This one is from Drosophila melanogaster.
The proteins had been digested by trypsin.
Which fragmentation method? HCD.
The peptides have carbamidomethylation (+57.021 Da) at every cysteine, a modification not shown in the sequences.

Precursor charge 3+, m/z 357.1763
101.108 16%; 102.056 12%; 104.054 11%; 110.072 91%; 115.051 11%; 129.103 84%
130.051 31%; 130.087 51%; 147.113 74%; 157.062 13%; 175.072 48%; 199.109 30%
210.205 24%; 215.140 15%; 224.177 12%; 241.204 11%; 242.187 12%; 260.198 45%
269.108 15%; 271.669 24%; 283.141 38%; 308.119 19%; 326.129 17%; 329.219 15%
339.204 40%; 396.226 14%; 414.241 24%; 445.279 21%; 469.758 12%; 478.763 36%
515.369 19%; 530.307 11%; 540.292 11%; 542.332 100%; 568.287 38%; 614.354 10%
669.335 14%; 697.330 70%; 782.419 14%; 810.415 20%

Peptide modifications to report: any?
No modifications to list.

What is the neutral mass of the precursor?
1068.507 Da [(m/z − 1.00728) × 3].

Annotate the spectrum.
y1 = 147.113, y2 = 260.198, y4 = 445.279, y5 = 542.332, y5++ = 271.669, y1-H2O = 129.103, y1-NH3 = 130.087, y2-H2O = 242.187, a2 = 175.072, internal-MH = 269.108, internal-PGQ = 283.141, internal-GMH = 326.129, internal-PGQL = 396.226, K immonium = 101.108, M immonium = 104.054, H immonium = 110.072

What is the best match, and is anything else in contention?
DSGMHPGQLK (secure)